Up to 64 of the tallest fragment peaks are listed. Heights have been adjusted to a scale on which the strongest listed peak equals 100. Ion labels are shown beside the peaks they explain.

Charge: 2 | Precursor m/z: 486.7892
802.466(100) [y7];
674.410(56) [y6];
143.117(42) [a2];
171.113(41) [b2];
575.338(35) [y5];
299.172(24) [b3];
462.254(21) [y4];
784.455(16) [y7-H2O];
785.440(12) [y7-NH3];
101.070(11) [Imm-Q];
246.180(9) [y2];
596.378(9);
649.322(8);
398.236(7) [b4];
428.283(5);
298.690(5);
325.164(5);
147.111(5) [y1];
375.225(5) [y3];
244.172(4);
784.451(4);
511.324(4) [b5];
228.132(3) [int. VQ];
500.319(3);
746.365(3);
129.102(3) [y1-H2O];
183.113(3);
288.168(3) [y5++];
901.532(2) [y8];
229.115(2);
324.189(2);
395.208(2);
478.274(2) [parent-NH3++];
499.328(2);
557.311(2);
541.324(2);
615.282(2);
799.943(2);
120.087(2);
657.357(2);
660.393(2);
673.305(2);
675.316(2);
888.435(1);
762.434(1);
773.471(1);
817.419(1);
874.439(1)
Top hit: AVQVLSEVK
Match confidence: 0.99
Mods: none | Calculated monoisotopic mass: 971.5651 Da | Precursor mass error: -1.3 ppm | Bond coverage: 8 of 8 | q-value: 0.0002 | Order not fixed by the main ion series: none

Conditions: Sample details: organism: Schwanniomyces etchellsii; strain: CECT 11406; material: yeast cells. Enzyme: trypsin. Data acquired on TripleTOF 6600+.